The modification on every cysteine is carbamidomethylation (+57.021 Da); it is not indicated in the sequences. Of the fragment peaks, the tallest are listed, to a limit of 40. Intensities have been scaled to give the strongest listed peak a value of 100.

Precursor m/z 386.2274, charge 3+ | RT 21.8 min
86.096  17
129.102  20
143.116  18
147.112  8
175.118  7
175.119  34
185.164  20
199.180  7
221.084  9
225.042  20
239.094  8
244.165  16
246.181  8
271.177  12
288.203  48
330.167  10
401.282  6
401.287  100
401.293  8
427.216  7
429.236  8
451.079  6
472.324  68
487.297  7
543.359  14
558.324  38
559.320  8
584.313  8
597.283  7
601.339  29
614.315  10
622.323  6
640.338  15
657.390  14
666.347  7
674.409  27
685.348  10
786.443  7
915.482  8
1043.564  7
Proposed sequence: LKEENAALIR
Posterior probability: 0.99
Formula: C50H89N15O16; Theoretical neutral mass: 1155.6612 Da; Mass error: -0.7 ppm; Explained intensity: 50%; Bond coverage: 8 of 9; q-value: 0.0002; Observed mass: 1155.660 Da
Fragment assignments: 86.096 = immonium L/I, 175.119 = y1, 271.177 = y2-NH3, 288.203 = y2, 401.287 = y3, 472.324 = y4, 543.359 = y5, 597.283 = b5-NH3, 614.315 = b5, 685.348 = b6, 786.443 = y7, 915.482 = y8, 1043.564 = y9

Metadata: Source organism: Drosophila melanogaster. Sample conditions: strain: S2 cells; material: nuclear extract; extract: immunoprecipitation eluate. The enzyme used for digestion was trypsin. The mass spectrometer was Orbitrap Fusion Lumos.